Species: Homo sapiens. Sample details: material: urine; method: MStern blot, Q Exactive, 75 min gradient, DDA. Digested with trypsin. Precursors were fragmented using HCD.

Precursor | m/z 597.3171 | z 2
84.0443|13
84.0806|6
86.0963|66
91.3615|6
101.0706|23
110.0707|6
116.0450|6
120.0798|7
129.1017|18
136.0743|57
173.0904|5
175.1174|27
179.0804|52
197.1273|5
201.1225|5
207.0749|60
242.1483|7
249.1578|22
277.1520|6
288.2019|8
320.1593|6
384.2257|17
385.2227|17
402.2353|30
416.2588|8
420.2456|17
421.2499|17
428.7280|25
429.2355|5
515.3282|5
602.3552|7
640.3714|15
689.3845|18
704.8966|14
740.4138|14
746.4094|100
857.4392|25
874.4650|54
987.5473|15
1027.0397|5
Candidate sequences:
#1 (+43.01)-YLQGSSVQLR (confident, 99%)
Share of listed intensity explained: 70%; Bonds covered: 9 of 9; Source protein: Vasorin (VASN, Q6EMK4); Protein positions: 483-492; Species: Homo sapiens; Order taken from the database: none
Ion assignments:
* 84.0443 = imm(Q-17)
* 86.0963 = imm(L/I)
* 101.0706 = imm(Q)
* 136.0743 = imm(Y)
* 175.1174 = y1
* 179.0804 = a1
* 207.0749 = b1
* 242.1483 = int LQ
* 288.2019 = y2
* 320.1593 = b2
* 416.2588 = y3
* 428.7280 = y8-18^2+
* 515.3282 = y4
* 602.3552 = y5
* 689.3845 = y6
* 746.4094 = y7
* 857.4392 = y8-17
* 874.4650 = y8
* 987.5473 = y9